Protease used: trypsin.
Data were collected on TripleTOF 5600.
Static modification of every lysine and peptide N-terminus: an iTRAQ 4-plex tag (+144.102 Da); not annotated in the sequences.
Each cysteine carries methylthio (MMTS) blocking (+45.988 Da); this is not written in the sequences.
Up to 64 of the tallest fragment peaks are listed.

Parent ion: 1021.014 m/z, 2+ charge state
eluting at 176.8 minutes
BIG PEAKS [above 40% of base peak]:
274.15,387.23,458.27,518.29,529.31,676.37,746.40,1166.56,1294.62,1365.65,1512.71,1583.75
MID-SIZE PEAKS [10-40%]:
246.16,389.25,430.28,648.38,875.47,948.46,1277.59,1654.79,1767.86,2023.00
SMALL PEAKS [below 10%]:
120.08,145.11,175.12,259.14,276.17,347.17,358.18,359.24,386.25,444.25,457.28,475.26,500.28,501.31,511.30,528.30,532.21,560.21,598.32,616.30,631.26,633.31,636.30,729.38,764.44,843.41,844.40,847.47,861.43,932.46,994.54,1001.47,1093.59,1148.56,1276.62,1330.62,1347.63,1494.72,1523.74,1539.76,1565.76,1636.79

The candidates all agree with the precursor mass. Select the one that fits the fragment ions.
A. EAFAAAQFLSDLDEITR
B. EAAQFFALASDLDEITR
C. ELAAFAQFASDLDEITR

Answer: C

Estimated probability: 0.99
Explained peaks: 120.08 imm. F; 175.12 y(1); 246.16 a(1); 259.14 y(2)-NH3; 274.15 b(1); 276.17 y(2); 359.24 a(2); 387.23 b(2); 389.25 y(3); 430.28 a(3); 458.27 b(3); 500.28 y(4)-H2O; 501.31 a(4); 511.30 b(4)-H2O; 518.29 y(4); 529.31 b(4); 633.31 y(5); 648.38 a(5); 676.37 b(5); 729.38 y(6)-NH3; 746.40 y(6); 843.41 y(7)-H2O; 844.40 y(7)-NH3; 847.47 a(7); 861.43 y(7); 875.47 b(7); 948.46 y(8); 1001.47 y(9)-H2O; 1093.59 b(9); 1148.56 y(10)-H2O; 1166.56 y(10); 1276.62 y(11)-H2O; 1277.59 y(11)-NH3; 1294.62 y(11); 1347.63 y(12)-H2O; 1365.65 y(12); 1494.72 y(13)-H2O; 1512.71 y(13); 1523.74 b(13); 1565.76 y(14)-H2O; 1583.75 y(14); 1636.79 y(15)-H2O; 1654.79 y(15); 1767.86 y(16)